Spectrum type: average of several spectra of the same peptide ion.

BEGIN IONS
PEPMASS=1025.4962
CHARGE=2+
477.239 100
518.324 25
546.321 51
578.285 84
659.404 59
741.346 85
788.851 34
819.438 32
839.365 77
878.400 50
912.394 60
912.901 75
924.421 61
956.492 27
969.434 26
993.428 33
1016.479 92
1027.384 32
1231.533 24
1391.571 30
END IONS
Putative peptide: ILFTALC(+57.02)HTDHYTWSGK [firm]
Formula: C94H136N24O26S
Monoisotopic mass: 2048.9778 Da
Taxon: Zea mays
Residues the ladder does not order: F3-A5, W14-K17
Peak assignments: 477.239 y4 | 518.324 a5 | 546.321 b5 | 578.285 y5 | 659.404 b6 | 741.346 y6 | 819.438 b7 | 878.400 y7 | 912.394 y15++ | 912.901 y15++ M+1 | 956.492 b8 | 993.428 y8 | 1016.479 prec-H2O++ | 1231.533 y10 | 1391.571 y11

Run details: The sample is from Zea mays. Ion dissociation was performed by CID.